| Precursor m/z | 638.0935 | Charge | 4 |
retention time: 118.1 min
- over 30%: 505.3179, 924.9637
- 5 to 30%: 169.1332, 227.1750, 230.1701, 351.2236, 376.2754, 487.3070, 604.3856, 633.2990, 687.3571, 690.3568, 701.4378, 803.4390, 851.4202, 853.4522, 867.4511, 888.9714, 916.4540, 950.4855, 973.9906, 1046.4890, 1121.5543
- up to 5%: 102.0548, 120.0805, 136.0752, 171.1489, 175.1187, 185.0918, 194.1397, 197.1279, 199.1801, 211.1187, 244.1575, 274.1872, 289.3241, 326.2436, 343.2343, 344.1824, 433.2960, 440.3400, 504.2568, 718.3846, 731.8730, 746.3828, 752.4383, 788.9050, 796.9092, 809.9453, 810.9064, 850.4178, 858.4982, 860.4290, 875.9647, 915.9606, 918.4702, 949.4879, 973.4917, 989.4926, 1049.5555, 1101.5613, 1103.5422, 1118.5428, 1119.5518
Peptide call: ARFEELNADLFRGTLDPVEK(tmt) 99%
PTMs: a TMT 6/10/11-plex tag on K20
Intensity explained: 71%
From protein: Heat shock protein family A (Hsp70) member 8 (HSPA8, A0ABI7YYV4)
Neutral mass: 2548.345 Da
Order not fixed by the main ion series: A1-E4, L10-R12, G13-T14
Ion assignments: 102.0548 (Imm-E), 120.0805 (Imm-F), 169.1332 (internal PV-CO), 197.1279 (internal PV), 211.1187 (b2-NH3+), 230.1701 (cleaved tag), 244.1575 (y2-H2O++), 351.2236 (y4++), 376.2754 (y1+), 487.3070 (y2-H2O+), 504.2568 (b4+), 505.3179 (y2+), 604.3856 (y3+), 633.2990 (b5+), 701.4378 (y4+), 718.3846 (a6+), 731.8730 (b12++), 746.3828 (b6+), 752.4383 (y11++), 809.9453 (y12++), 810.9064 (b14++), 860.4290 (b7+), 867.4511 (b15++), 915.9606 (b16-H2O++), 916.4540 (b16-NH3++), 924.9637 (b16++), 973.4917 (b17++), 973.9906 (b17++ M+1), 1046.4890 (b9+)

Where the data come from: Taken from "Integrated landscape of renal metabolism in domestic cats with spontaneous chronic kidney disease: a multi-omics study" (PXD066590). Organism of origin: Felis catus. Conditions of this sample: material: kidney medulla. The protease used was trypsin. The experiment used Orbitrap Fusion Lumos as its mass spectrometer.